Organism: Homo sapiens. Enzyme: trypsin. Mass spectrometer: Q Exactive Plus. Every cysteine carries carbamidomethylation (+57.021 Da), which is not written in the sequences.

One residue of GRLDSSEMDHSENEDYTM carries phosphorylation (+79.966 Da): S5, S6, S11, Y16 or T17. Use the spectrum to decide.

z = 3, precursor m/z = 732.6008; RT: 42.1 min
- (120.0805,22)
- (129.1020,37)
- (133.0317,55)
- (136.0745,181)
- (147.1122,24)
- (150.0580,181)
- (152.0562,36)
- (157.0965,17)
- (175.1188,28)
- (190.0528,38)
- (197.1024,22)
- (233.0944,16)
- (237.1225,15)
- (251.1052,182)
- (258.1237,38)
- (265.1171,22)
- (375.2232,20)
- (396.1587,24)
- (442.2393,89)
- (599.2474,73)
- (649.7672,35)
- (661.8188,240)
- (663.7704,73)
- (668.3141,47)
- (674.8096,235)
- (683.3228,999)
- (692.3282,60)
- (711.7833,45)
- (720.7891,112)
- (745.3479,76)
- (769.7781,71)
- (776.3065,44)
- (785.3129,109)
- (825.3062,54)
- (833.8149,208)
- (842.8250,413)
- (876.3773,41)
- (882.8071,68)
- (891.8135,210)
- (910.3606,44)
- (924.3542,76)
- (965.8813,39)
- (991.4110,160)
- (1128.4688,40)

b7 at 745.3479, b8 at 876.3773 and b9 at 991.4110 will fit S11 but will not fit S6. There is a fit between b13²⁺ at 769.7781 and b15²⁺ at 891.8135 and S11, and none between b13²⁺ at 769.7781 and b15²⁺ at 891.8135 and Y16. Judged by b7 at 745.3479, b8 at 876.3773 and b9 at 991.4110, the fit is to S11 and not to S5. The site is S11, that is, GRLDSSEMDHS[+79.9663]ENEDYTM.

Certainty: almost certain, 99%
Fragment ions: 136.07 -> immonium Y, 150.06 -> y1, 197.10 -> b2-NH3, 233.09 -> y2-H2O, 237.12 -> int. YT-CO, 251.11 -> y2, 265.12 -> int. YT, 396.16 -> y3-H2O, 442.24 -> b4, 599.25 -> b11-H3PO4²⁺, 663.77 -> b12-H3PO4²⁺, 720.79 -> b13-H3PO4²⁺, 745.35 -> b7, 769.78 -> b13²⁺, 785.31 -> b14-H3PO4²⁺, 842.83 -> b15-H3PO4²⁺, 876.38 -> b8, 882.81 -> b15-H2O²⁺, 891.81 -> b15²⁺, 924.35 -> b16-H3PO4²⁺, 991.41 -> b9, 1128.47 -> b10